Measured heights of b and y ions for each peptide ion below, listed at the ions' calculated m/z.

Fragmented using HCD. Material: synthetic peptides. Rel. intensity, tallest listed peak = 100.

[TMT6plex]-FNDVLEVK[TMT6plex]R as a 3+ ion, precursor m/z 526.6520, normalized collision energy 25
175.119	13	y1
316.226	22	y3^2+
486.824	100	y6^2+
606.308	52	b3
702.419	22	b8^2+
705.377	9	b4
947.504	9	b6

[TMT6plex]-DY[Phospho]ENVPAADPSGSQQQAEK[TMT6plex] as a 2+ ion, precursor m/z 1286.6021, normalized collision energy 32
345.197	8	b1
376.276	19	y1
505.318	10	y2
576.355	11	y3
588.227	5	b2
704.414	9	y4
717.269	9	b3
821.915	2	y14^2+
831.312	33	b4
832.473	5	y5
930.381	90	b5
960.531	4	y6
1027.433	3	b6
1047.563	3	y7
1098.471	10	b7
1104.585	8	y8
1169.508	10	b8
1191.617	2	y9
1284.535	70	b9
1288.669	100	y10
1403.696	11	y11
1474.734	6	y12
1545.771	3	y13
1642.823	42	y14
1741.892	3	y15

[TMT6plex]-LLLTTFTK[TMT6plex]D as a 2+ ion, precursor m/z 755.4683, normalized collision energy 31
343.254	71	b1
456.338	73	b2
491.303	14	y2
569.422	71	b3
592.350	23	y3
670.470	27	b4
688.950	100	b8^2+
739.419	30	y4
771.518	17	b5
840.466	36	y5
918.586	10	b6
941.514	74	y6
1019.634	9	b7
1054.598	60	y7
1167.682	62	y8

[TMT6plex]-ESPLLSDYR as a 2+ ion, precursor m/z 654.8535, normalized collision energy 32
175.119	9	y1
338.182	100	y2
359.213	10	b1
446.245	12	b2
653.325	1	y5
656.382	12	b4
769.466	8	b5
856.498	3	b6
863.462	6	y7
950.494	7	y8
971.525	57	b7
1134.588	3	b8

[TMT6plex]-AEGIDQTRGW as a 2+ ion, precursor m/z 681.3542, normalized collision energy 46
205.097	16	y1
262.119	17	y2
301.207	39	b1
418.220	12	y3
430.250	45	b2
487.271	100	b3
519.267	10	y4
550.799	2	b8^2+
600.355	37	b4
647.326	56	y5
715.382	84	b5
762.353	4	y6
843.441	13	b6
875.437	5	y7
932.458	14	y8
944.489	4	b7
1061.501	3	y9

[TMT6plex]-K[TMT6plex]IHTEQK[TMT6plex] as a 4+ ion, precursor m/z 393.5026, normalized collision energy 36
279.862	24	b3^3+
294.218	44	b1^2+
313.544	14	b4^3+
350.760	100	b2^2+
356.559	9	b5^3+
376.276	92	y1
419.289	64	b3^2+
469.813	9	b4^2+
504.334	53	y2
633.377	16	y3

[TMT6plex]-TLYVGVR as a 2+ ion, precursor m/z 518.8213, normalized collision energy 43
175.119	100	y1
274.187	6	y2
331.218	40	b1
430.277	9	y4
444.302	64	b2
593.341	16	y5
607.365	82	b3
706.425	44	y6
763.455	61	b5

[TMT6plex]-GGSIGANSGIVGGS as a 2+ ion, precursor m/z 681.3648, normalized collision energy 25
106.050	3	y1
163.071	12	y2
220.093	10	y3
319.161	67	y4
431.245	6	b3
432.245	3	y5
489.267	1	y6
544.329	25	b4
576.299	3	y7
601.351	10	b5
672.388	65	b6
786.431	21	b7
873.463	14	b8
930.484	100	b9
931.484	33	y11
1043.568	92	b10
1142.637	17	b11

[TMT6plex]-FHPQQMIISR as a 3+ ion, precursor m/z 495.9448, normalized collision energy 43
175.119	32	y1
257.652	6	b2^2+
262.151	12	y2
306.179	2	b3^2+
370.208	13	b4^2+
375.235	20	y3
377.239	100	b1
434.237	10	b5^2+
488.319	19	y4
514.298	71	b2
555.298	1	y9^2+
619.360	18	y5
739.409	2	b4
747.418	20	y6
875.477	9	y7
972.530	3	y8

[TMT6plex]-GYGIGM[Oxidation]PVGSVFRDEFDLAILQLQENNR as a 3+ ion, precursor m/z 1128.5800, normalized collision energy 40
175.119	61	y1
287.192	66	b1
289.162	37	y2
403.205	56	y3
450.255	49	b2
507.276	100	b3
507.770	3	y8^2+
532.247	20	y4
620.361	59	b4
660.306	23	y5
677.382	90	b5
773.390	33	y6
824.417	33	b6
841.432	7	b14^2+
901.449	33	y7
979.488	7	b16^2+
987.506	6	y16^2+
1014.533	53	y8
1020.539	3	b8
1037.001	6	b17^2+
1061.040	4	y17^2+
1077.560	3	b9
1093.543	9	b18^2+
1110.574	7	y18^2+
1127.617	26	y9
1129.062	4	b19^2+
1154.090	36	y19^2+
1164.592	3	b10
1198.654	31	y10
1263.661	4	b11
1280.661	41	y22^2+
1311.738	97	y11
1410.729	6	b12
1426.765	11	y12
1573.833	26	y13
1702.876	9	y14
1817.903	6	y15

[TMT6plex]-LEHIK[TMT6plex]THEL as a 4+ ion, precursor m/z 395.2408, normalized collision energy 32
132.102	31	y1
261.145	2	y2
305.182	42	b3^2+
343.254	29	b1
360.571	32	b5^3+
361.724	7	b4^2+
369.556	4	y7^3+
394.253	18	b6^3+
398.203	4	y3
428.758	18	y5^2+
439.940	19	b7^3+
472.297	100	b2
482.954	20	b8^3+
485.300	17	y6^2+
499.251	3	y4
540.352	61	b5^2+
553.830	6	y7^2+
590.876	44	b6^2+
609.356	62	b3
659.406	2	b7^2+
722.440	5	b4

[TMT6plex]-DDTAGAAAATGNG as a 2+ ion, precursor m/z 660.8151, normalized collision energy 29
190.082	31	y2
247.104	13	y3
345.197	4	b1
348.151	40	y4
419.188	16	y5
460.224	9	b2
490.226	7	y6
561.263	9	y7
632.300	18	y8
689.321	22	y9
760.358	69	y10
831.405	93	b7
902.442	100	b8
973.479	93	b9
1074.526	24	b10
1131.548	13	b11

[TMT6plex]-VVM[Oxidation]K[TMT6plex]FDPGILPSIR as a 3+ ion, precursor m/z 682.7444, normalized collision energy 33
175.119	11	y1
329.239	7	b1
428.307	2	b2
466.804	2	b4^2+
472.288	3	y4
540.338	2	b5^2+
585.372	2	y5
597.852	100	b6^2+
674.889	2	b8^2+
731.431	5	b9^2+
736.445	1	y11^2+
755.477	1	y7
787.973	5	b10^2+
852.530	67	y8
859.497	2	y13^2+

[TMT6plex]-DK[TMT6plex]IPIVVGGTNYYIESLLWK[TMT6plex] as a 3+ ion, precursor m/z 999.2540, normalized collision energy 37
345.197	10	b1
351.731	7	b2^2+
376.276	83	y1
408.273	18	b3^2+
456.800	12	b4^2+
513.342	67	b5^2+
562.355	100	y2
562.876	89	b6^2+
612.410	57	b7^2+
640.921	21	b8^2+
669.431	23	b9^2+
675.439	56	y3
702.455	20	b2
719.955	27	b10^2+
776.977	87	b11^2+
788.523	25	y4
815.539	37	b3
858.508	52	b12^2+
875.555	36	y5
940.040	20	b13^2+
996.582	8	b14^2+
1004.598	38	y6
1025.676	26	b5
1117.682	28	y7
1124.744	20	b6
1223.813	13	b7
1280.745	16	y8
1552.946	7	b11